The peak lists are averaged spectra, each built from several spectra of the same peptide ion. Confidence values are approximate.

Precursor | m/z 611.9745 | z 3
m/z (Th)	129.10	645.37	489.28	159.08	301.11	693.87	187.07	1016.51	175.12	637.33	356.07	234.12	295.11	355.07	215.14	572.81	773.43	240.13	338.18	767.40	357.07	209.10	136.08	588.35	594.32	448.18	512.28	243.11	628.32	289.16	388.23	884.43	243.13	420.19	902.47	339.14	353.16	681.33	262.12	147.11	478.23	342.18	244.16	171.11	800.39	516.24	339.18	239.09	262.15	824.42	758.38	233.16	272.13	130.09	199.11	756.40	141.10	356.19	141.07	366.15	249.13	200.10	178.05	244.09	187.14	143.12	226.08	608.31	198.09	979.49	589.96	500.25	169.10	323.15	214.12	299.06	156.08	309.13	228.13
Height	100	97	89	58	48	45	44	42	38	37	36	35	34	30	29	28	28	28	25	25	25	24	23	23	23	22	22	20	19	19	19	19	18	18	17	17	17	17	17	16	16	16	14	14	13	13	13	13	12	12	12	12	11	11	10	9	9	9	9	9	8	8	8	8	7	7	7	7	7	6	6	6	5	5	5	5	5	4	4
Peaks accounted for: 175.12: y1 +R, 289.16: y2 +N, 388.23: y3 +V, 489.28: y4 +T, 588.35: y5 +V, 645.37: y6 +G, 773.43: y7 +Q, 902.47: y8 +E, 1016.51: y9 +N, 572.81: y10^2 +K, 637.33: y11^2 +E, 693.87: y12^2 +I, 767.40: y13^2 +F, 824.42: y14^2 +N, 187.07: b2 +DA, 301.11: b3 +N, 448.18: b4 +F, 272.13: y2-NH3, 756.40: y7-NH3, 500.25: y9-NH3^2, 800.39: b7-H2O, 159.08: a2, 420.19: a4, 214.12: internal VN, 215.14: internal IE-CO, 226.08: internal NE-H2O, 234.12: internal NF-CO, 243.13: internal IE, 244.09: internal NE, 262.12: internal NF
Peptide: DANFIEKNEQGVTVNR (near certain)
Mods: none
Theoretical neutral mass: 1832.9017 Da
Matched intensity: 53%
Backbone bonds with an ion: 14 of 15
Source protein: Formate dehydrogenase, nitrate-inducible, major subunit (fdnG, P24183)
Protein positions: 142-157
Protein's organism: Escherichia coli

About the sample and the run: The sample originates from Escherichia coli. The method of fragmentation was HCD.